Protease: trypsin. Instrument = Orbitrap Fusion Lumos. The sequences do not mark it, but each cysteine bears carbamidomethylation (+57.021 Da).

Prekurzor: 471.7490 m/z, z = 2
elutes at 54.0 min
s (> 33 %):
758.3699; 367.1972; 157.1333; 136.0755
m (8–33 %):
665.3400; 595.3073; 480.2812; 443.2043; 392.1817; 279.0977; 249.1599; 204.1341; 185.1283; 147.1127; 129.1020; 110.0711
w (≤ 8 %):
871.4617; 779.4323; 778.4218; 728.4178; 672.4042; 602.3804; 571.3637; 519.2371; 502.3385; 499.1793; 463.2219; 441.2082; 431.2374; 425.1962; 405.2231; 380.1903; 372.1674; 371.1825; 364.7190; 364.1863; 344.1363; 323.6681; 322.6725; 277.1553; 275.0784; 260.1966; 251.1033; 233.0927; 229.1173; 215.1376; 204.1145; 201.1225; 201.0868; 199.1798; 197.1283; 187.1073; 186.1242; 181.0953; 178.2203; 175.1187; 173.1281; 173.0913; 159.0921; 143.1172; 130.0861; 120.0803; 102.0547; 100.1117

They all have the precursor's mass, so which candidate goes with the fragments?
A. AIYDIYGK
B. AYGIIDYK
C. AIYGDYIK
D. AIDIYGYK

Candidate A. b and y ion matches: 9 for A, 3 for B, 6 for C and 5 for D.

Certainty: 99%
Matched peaks: 157.1333 [a2]; 758.3699 [y6]; 136.0755 [immonium Y]; 367.1972 [y3]; 204.1341 [y2]; 595.3073 [y5]; 392.1817 [IYD internal]; 480.2812 [y4]; 249.1599 [IY-CO internal]; 185.1283 [b2]; 129.1020 [y1-H2O]; 279.0977 [YD internal]; 147.1127 [y1]; 186.1242 [y2-H2O]; 130.0861 [y1-NH3]; 251.1033 [YD-CO internal]; 201.1225 [DI-CO internal]; 277.1553 [IY internal]; 229.1173 [DI internal]; 187.1073 [y2-NH3]; 871.4617 [y7]; 463.2219 [b4]